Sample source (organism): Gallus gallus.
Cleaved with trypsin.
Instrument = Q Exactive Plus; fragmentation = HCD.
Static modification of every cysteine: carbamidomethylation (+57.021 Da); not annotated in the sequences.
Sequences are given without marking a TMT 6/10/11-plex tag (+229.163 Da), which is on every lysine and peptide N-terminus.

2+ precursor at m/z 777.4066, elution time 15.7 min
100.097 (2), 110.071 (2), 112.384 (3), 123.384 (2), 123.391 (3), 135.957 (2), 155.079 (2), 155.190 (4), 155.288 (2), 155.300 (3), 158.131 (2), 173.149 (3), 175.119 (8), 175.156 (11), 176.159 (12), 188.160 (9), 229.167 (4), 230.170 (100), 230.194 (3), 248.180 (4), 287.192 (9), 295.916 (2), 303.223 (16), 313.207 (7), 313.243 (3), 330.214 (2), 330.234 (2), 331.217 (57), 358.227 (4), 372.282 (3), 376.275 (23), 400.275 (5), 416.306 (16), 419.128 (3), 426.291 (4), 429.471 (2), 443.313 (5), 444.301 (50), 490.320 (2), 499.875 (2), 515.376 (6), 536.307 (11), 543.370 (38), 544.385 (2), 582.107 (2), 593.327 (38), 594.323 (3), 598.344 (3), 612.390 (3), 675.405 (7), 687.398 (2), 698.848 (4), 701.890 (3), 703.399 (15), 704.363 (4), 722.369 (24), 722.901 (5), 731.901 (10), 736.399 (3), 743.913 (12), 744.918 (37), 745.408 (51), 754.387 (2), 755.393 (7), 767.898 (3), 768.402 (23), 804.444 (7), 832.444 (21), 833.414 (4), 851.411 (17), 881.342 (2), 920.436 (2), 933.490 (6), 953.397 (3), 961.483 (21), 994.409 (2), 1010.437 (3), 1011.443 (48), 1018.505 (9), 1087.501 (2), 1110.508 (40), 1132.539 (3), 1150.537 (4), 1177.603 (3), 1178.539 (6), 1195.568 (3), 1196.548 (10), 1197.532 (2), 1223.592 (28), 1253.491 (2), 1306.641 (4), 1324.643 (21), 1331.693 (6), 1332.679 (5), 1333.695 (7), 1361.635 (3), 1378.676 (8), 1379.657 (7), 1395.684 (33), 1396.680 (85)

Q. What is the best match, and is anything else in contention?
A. TIVCEEGCK
P(correct): 99%

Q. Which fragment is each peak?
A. 230.170 (whole tag) | 303.223 (a1+) | 331.217 (b1+) | 376.275 (y1+) | 416.306 (a2+) | 426.291 (b2-H2O+) | 444.301 (b2+) | 515.376 (a3+) | 536.307 (y2+) | 543.370 (b3+) | 593.327 (y3+) | 675.405 (a4+) | 703.399 (b4+) | 704.363 (y4-H2O+) | 722.369 (y4+) | 768.402 (p-H2O++) | 804.444 (a5+) | 832.444 (b5+) | 851.411 (y5+) | 933.490 (a6+) | 961.483 (b6+) | 994.409 (y6-NH3+) | 1011.443 (y6+) | 1018.505 (b7+) | 1110.508 (y7+) | 1150.537 (a8+) | 1178.539 (b8+) | 1223.592 (y8+)

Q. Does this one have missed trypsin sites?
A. Missed cleavages: none.

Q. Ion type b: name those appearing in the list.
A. b1, b2, b3, b4, b5, b6, b7 and b8.

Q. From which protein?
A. Sphingomyelin phosphodiesterase acid like 3A (SMPDL3A, A0A8V0YFT3), residues 492 to 500.